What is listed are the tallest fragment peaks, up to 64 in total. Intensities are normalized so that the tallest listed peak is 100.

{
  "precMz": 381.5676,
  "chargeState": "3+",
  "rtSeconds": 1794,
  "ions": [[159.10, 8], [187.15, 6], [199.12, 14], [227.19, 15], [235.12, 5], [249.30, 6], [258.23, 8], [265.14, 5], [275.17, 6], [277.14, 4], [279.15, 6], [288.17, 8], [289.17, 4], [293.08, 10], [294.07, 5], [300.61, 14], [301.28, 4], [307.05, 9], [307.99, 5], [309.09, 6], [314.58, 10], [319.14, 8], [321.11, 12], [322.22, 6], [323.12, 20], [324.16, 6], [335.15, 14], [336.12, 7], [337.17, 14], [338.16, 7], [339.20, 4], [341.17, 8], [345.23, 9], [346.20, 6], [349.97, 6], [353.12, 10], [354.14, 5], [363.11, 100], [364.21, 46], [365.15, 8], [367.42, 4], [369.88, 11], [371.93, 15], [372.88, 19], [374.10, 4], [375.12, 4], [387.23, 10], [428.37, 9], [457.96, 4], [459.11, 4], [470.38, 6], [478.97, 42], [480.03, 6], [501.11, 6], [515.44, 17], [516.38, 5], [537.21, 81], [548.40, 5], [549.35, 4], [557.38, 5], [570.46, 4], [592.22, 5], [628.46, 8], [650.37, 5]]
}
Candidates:
1) SVKEIAQVIR, probability 95%
Modifications: none; Elemental formula: C50H91N15O15; Calculated mass: 1141.6819 Da; Explained intensity: 20%; Order not shown by the fragments: S1-V2, K3-I5, I9-R10
Peak labels:
mz,ion
478.97,y8++
515.44,y4+
369.88,b7-H2O++
387.23,y3+
314.58,b6++
428.37,b8++
288.17,y2+
159.10,a2+
628.46,b6+
258.23,y4++
187.15,b2+
516.38,y4+ 13C
557.38,b5+

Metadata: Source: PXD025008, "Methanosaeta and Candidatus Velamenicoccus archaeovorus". Sample conditions: run type: fraction series; organism: Methanosaeta and Candidatus Velamenicoccus archaeovorus (enrichment culture); material: cells; medium: methanogenic medium with limonene as carbon source; fraction: gel slice 01. For digestion, trypsin was used. Instrument: LTQ Orbitrap Velos (fragmentation by CID). Low-resolution MS/MS; allow 0.5 m/z on fragment masses.